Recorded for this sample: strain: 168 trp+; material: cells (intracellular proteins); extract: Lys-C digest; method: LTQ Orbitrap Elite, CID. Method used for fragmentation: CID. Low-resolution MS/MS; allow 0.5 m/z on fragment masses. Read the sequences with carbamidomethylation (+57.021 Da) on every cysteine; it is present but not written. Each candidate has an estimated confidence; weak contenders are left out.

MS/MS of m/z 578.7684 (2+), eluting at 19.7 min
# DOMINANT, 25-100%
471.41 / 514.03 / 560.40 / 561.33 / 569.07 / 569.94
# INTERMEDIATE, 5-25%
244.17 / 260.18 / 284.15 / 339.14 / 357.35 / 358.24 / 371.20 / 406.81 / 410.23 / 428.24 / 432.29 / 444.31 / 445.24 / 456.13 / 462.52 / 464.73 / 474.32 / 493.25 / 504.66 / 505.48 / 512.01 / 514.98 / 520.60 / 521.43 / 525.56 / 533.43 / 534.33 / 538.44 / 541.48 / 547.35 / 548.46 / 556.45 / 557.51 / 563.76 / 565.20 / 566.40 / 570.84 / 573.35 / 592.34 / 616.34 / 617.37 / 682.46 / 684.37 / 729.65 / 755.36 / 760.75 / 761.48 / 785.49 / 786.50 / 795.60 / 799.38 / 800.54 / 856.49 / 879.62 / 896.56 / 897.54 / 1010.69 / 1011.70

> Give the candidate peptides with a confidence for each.
GNETYFSNPK
Posterior probability: 0.99

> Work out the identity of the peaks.
244.17 = y2+, 284.15 = b3-NH3+, 358.24 = y3+, 428.24 = y4-NH3+, 445.24 = y4+, 493.25 = y8++, 565.20 = b5+, 569.94 = precursor-H2O++, 592.34 = y5+, 684.37 = a6+, 755.36 = y6+, 799.38 = b7+, 856.49 = y7+

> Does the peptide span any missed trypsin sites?
Zero.

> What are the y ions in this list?
y2, y3, y4, y5, y6, y7 and y8.